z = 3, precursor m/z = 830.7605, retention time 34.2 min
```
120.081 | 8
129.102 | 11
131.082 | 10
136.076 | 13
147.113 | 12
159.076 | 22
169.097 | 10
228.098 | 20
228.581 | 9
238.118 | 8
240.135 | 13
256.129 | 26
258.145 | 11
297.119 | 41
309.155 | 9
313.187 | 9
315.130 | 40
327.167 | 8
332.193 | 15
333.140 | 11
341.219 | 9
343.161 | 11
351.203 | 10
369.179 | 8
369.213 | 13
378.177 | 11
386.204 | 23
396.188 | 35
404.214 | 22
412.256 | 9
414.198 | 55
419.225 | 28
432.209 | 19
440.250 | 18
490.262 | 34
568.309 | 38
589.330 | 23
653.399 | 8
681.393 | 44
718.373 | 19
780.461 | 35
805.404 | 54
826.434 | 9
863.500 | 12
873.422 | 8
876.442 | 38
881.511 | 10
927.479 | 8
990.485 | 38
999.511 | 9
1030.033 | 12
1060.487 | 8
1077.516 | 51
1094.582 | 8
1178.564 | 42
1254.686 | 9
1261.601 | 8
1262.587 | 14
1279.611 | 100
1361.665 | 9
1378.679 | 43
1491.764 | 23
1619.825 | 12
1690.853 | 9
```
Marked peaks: {"y13": 1279.611, "b5-H2O": 414.198, "y8": 805.404, "y11": 1077.516, "y14": 1378.679, "y12": 1178.564, "b4-H2O": 315.130, "internal PASLAQ": 568.309, "y10": 990.485, "y9": 876.442, "y5": 490.262, "y4": 419.225, "internal PAS": 256.129, "y6": 589.330, "y15": 1491.764, "a5": 404.214, "b2": 159.076, "b3-H2O": 228.098, "y7": 718.373, "b5": 432.209, "internal PASLA": 440.250, "y3": 332.193, "y13-NH3": 1262.587, "internal PASL": 369.213, "y21²⁺": 1030.033, "y16": 1619.825, "y1": 147.113, "y1-H2O": 129.102, "y2-NH3": 258.145, "b4": 333.140, "internal PA": 169.097, "a2": 131.082, "internal QLV": 341.219, "internal LAQ": 313.187, "y17": 1690.853, "b11": 999.511, "y14-NH3": 1361.665, "internal AQLV": 412.256, "internal PAS-H2O": 238.118, "y13-H2O": 1261.601, "y11-NH3": 1060.487, "b12-H2O": 1094.582}
Hits:
* ASSSVPASLAQLVTTSNASEVASGQK	secure, 99%
Mods: none | Chemical formula: C103H176N30O41 | Mass error: -0.5 ppm | Share of listed intensity explained: 74% | Bond coverage: 19 of 25 | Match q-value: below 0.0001 | Taxon: Homo sapiens

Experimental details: The sample was sourced from Homo sapiens. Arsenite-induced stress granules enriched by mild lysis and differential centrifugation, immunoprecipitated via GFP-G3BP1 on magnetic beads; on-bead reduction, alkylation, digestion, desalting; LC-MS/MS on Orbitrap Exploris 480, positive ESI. Cleavage enzyme: trypsin. Fragment spectra were generated by HCD and measured on Orbitrap Exploris 480.